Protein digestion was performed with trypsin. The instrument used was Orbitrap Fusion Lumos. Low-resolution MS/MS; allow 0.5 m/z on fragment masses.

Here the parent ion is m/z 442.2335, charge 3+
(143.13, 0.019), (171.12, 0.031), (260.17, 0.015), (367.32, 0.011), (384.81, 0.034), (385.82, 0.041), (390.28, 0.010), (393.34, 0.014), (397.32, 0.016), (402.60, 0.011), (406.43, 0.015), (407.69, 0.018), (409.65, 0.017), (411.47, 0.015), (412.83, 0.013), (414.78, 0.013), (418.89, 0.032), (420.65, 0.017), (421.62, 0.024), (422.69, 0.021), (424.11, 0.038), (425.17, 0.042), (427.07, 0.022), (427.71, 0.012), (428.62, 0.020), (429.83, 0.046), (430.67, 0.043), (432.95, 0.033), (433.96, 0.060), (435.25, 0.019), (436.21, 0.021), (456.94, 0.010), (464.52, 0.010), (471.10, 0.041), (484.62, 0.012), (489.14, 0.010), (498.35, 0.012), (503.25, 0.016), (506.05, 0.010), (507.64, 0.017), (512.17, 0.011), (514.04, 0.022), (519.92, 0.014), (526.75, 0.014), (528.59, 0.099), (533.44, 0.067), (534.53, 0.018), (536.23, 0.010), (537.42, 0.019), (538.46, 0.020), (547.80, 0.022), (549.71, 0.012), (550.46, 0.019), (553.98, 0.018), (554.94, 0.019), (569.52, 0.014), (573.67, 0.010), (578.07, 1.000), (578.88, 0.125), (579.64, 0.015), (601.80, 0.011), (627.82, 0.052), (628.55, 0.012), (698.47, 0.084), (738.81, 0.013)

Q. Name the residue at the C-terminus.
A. Lysine, i.e. K.

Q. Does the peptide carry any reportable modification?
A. No, none to report.

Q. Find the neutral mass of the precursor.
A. 1323.679 Da, the result of (m/z minus 1.00728) times 3.

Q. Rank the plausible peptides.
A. AVVDEHREELK (0.98)

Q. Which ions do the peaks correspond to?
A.
578.07 y9²⁺
528.59 y8²⁺
171.12 b2
514.04 b5
436.21 prec-H2O³⁺

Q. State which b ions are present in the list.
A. b2 and b5.

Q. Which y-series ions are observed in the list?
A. y8 and y9.

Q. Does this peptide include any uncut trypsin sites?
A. 1, after R7.